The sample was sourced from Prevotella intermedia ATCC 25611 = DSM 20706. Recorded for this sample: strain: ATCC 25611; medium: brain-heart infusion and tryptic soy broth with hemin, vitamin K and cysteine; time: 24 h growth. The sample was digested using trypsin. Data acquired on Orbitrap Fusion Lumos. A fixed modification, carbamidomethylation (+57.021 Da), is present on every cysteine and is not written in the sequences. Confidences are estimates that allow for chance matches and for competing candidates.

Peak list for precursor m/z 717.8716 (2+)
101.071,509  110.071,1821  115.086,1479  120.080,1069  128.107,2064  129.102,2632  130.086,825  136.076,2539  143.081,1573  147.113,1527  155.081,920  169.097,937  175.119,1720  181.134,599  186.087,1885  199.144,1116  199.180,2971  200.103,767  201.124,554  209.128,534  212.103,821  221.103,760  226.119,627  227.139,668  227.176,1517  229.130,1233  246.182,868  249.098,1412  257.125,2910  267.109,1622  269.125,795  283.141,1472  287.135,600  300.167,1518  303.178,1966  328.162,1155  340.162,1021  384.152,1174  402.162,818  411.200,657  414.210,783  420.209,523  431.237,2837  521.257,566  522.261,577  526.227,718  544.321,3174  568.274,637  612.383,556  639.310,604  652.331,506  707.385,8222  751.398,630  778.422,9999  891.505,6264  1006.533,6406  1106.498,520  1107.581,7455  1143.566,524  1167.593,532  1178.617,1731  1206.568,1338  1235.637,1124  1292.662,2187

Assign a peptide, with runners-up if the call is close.
AAGGATDLAYIQGAR (secure, 99%)

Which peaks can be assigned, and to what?
101.071 is imm Q; 115.086 is a2; 136.076 is imm Y; 143.081 is b2; 175.119 is y1; 186.087 is internal-QG; 200.103 is b3; 229.130 is y2-17; 257.125 is b4; 287.135 is internal-GGAT; 300.167 is a5; 303.178 is y3; 328.162 is b5; 411.200 is b6-18; 414.210 is y4-17; 431.237 is y4; 526.227 is b7-18; 544.321 is y5; 639.310 is b8-18; 707.385 is y6; 778.422 is y7; 891.505 is y8; 1006.533 is y9; 1107.581 is y10; 1178.617 is y11; 1235.637 is y12; 1292.662 is y13

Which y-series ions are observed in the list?
y1, y3, y4, y5, y6, y7, y8, y9, y10, y11, y12 and y13.

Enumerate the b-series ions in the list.
b2, b3, b4 and b5.

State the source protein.
Polysaccharide biosynthesis/export protein (PIOMA14_I_0091, A0A0S3UGE9), residues 665 to 679 (other genes whose proteins hold it: 11).